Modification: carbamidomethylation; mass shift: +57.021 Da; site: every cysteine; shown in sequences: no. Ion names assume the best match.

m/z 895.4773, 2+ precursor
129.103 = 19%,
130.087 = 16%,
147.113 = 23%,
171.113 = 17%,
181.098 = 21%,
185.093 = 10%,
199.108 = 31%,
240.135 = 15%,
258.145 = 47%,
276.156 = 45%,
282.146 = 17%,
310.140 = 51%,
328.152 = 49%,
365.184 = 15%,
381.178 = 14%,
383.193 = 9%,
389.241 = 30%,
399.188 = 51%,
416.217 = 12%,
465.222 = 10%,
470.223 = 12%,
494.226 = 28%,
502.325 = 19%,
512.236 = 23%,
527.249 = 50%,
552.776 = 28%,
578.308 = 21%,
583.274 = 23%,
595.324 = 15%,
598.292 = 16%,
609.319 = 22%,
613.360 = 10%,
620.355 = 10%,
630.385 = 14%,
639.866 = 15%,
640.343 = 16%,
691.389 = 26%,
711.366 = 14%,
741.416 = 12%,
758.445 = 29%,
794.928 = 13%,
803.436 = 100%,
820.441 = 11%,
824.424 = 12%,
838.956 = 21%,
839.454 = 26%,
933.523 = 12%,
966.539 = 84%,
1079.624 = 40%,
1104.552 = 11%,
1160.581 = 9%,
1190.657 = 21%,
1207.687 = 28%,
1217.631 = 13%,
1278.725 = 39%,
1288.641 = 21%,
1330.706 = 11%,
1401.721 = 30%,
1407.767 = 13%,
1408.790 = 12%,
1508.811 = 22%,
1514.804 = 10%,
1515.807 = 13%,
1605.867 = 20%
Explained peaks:
147.113  y1
276.156  y2
389.241  y3
502.325  y4
630.385  y5
758.445  y6
966.539  y8
1079.624  y9
1207.687  y10
1278.725  y11
639.866  y11²⁺
1407.767  y12
1508.811  y13
1605.867  y14
803.436  y14²⁺
838.956  y15²⁺
185.093  b2
282.146  b3
383.193  b4
512.236  b5
583.274  b6
824.424  b8
1160.581  b11
1288.641  b12
1401.721  b13
1514.804  b14
129.103  y1-H2O
130.087  y1-NH3
258.145  y2-H2O
613.360  y5-NH3
741.416  y6-NH3
1190.657  y10-NH3
794.928  y14-NH3²⁺
365.184  b4-H2O
494.226  b5-H2O
171.113  int(PT-CO)
181.098  int(PT-H2O)
199.108  int(PT)
310.140  int(PTE-H2O)
328.152  int(PTE)
399.188  int(APTE)
465.222  int(AHQQ)
527.249  int(PTEAQ)
839.454  y15²⁺+i
1515.807  b14+i
Call: [Acetyl]-AAPTEAQIAHQQLIEK - confident
Mods: acetylation on the N-terminus; Bond coverage: 14 of 15; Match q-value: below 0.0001; Source protein: Vps72/YL1 C-terminal domain-containing protein (FUG_LOCUS356390, A0A2H3FZL1); Position in protein: 2-17; Protein's organism: Gibberella zeae; Precursor neutral mass: 1788.940 Da; Order not shown by the fragments: A9-H10

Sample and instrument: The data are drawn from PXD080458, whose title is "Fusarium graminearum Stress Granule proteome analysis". The biological material was derived from Fusarium graminearum. Recorded for this sample: extract: stress granule-enriched fraction. Protein cleavage by trypsin. Run on Q Exactive.